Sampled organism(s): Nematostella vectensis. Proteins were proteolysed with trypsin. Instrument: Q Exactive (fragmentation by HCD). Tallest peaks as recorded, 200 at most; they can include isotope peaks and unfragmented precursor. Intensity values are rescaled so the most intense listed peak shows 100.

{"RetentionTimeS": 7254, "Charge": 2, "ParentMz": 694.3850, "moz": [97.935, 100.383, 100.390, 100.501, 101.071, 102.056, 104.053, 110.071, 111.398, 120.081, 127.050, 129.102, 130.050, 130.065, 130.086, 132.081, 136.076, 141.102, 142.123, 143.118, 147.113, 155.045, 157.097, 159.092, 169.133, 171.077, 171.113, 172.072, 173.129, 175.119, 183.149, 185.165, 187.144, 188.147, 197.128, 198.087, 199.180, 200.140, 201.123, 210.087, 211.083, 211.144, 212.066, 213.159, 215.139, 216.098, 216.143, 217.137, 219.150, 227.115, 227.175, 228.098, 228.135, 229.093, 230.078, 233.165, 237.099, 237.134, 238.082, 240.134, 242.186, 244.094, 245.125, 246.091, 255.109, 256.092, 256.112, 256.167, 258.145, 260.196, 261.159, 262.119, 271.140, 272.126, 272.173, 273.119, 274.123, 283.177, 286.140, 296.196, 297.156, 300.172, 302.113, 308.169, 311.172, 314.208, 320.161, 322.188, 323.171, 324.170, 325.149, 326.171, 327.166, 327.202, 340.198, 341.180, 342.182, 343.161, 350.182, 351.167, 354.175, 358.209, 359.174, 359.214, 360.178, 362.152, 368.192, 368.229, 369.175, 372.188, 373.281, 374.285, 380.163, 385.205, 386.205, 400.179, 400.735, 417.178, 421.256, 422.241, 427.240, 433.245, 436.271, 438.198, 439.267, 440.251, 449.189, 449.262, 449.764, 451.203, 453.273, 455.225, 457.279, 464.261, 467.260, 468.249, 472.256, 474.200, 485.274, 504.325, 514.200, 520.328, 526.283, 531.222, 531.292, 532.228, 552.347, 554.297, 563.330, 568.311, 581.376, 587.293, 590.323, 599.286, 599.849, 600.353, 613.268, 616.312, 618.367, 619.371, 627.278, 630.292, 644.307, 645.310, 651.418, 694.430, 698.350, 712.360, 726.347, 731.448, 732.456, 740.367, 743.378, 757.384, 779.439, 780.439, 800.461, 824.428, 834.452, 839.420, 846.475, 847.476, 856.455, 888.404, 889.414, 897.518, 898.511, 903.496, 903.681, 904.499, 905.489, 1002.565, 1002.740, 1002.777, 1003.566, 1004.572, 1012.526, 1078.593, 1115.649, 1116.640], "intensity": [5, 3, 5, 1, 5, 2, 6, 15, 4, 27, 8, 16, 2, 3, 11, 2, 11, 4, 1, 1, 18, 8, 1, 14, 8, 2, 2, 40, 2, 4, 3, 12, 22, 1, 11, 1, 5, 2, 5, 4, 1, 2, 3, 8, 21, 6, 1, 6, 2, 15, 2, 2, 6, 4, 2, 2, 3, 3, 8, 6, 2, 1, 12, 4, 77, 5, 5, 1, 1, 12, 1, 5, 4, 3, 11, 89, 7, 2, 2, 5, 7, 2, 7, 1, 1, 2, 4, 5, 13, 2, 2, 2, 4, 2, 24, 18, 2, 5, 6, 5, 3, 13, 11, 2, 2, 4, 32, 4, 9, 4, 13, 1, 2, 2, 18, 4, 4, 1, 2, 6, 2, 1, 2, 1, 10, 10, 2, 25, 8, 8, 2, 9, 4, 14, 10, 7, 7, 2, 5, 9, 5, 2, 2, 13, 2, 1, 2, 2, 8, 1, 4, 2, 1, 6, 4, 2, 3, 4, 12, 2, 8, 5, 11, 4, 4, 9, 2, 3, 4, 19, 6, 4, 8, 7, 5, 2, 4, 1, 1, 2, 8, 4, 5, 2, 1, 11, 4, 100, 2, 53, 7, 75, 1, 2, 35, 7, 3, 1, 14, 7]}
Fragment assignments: y8 903.496 | b3 273.119 | b3-H2O 255.109 | y9 1002.565 | y8 isotope 904.499 | b2 172.072 | y9 isotope 1003.566 | b4-H2O 368.192 | internal-TL-CO 187.144 | internal-TL 215.139 | y6 731.448 | b4 386.205 | y1 147.113 | y1-H2O 129.102 | y10 1115.649 | a4 358.209 | y3 373.281 | internal-LV-CO 185.165 | a3 245.125 | y2 260.196 | y5 618.367 | internal-INM 359.174 | y1-NH3 130.086 | internal-TL-H2O 197.128 | b5-H2O 467.260 | y4 504.325 | b4-NH3 369.175 | b2-NH3 155.045 | y7 846.475 | internal-LV 213.159 | b3 isotope 274.123 | b5-NH3 468.249 | internal-INML 472.256 | y9 2nd isotope 1004.572 | y6 isotope 732.456 | internal-IN 228.135 | internal-NT 216.098 | M immonium 104.053 | internal-LL-CO 199.180 | b3-NH3 256.092 | internal-DIN 343.161 | b5 485.274 | b3-H2O isotope 256.112 | internal-TLV-H2O 296.196 | a5 457.279 | internal-NM 246.091 | y11-H2O++ 599.849 | y7 isotope 847.476 | internal-VGD 272.126 | internal-GDI 286.140 | y11-H2O++ isotope 600.353 | internal-IN-CO 200.140 | internal-LL 227.175 | internal-DINM 474.200 | y2-H2O 242.186 | y5 isotope 619.371 | internal-LVGD 385.205 | internal-INM isotope 360.178 | a4 isotope 359.214 | internal-TLV 314.208 | y3 isotope 374.285 | internal-NT-H2O 198.087 | internal-TL-CO isotope 188.147 | internal-VG 157.097 | internal-TL isotope 216.143
Best hit: GNTLVGDINMLLK - 99%
Elemental formula: C60H106N16O19S; Calculated mass: 1386.7541 Da; Mass error: +1.0 ppm; Explained intensity: 58%; From protein: Uncharacterized protein (NEMVEDRAFT_v1g205348, A7S1H5); Residues: 152-164; Organism: Nematostella vectensis; Observed mass: 1386.755 Da; Stretches of unproven order: G1-N2